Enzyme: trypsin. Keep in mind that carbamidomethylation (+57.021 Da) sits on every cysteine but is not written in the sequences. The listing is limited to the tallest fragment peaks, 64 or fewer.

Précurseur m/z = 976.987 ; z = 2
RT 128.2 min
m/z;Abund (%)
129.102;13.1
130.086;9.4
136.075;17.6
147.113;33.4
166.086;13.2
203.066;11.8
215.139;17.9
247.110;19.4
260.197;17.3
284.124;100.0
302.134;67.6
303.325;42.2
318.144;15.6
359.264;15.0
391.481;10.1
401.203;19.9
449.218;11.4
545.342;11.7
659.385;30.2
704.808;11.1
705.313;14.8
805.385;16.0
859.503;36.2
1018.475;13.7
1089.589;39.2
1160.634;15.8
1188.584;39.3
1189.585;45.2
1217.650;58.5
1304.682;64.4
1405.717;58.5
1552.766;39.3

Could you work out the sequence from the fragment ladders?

The precursor appears at m/z 976.987 with charge 2+; its neutral mass is 1951.959 Da.

y-ion series, C-terminus onward, starting at 19.018 (water plus a proton):
y1 147.113: +128.095 = K
y2 260.197: +113.084 = L/I
y3 359.264: +99.067 = V
y4 545.342: +186.078 = W
y5 659.385: +114.043 = N
y7 859.503: +200.118 = tentatively L/I + S, or T + V, order unknown
y9 1089.589: +230.086 = tentatively E + T, order unknown
y10 1160.634: +71.045 = A
y11 1217.650: +57.016 = G
y12 1304.682: +87.032 = S
y13 1405.717: +101.035 = T
y14 1552.766: +147.049 = M(+15.99)
Final y -> MH+: 400.20 = a stretch that the mass alone does not identify

The b series is read from the N-terminus and starts from a proton (1.007):
b2 203.066: +202.059 = tentatively A + M, or D + S, order unknown
b3 302.134: +99.068 = V
b4 401.203: +99.069 = V

These steps get as far as <gap 202.059>VVM[+15.9949]TSGA<gap 230.086><gap 200.118>NWVLK, leaving the gaps open. L = Leu or Ile.

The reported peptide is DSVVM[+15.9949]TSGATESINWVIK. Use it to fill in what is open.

202.059: DS, 202.059 by calculation
230.086: TE, 230.090 by calculation
200.118: SI, 200.116 by calculation
The whole peptide comes to 1951.956 Da, against 1951.959 measured.

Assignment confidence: firm, 99%
Assignments: y1-H2O at 129.102 | y1-NH3 at 130.086 | y1 at 147.113 | b2 at 203.066 | VM[+15.9949] internal at 247.110 | y2 at 260.197 | b3-H2O at 284.124 | b3 at 302.134 | y3 at 359.264 | b4 at 401.203 | y4 at 545.342 | y5 at 659.385 | y7 at 859.503 | y9 at 1089.589 | y10 at 1160.634 | y11 at 1217.650 | y12 at 1304.682 | y13 at 1405.717 | y14 at 1552.766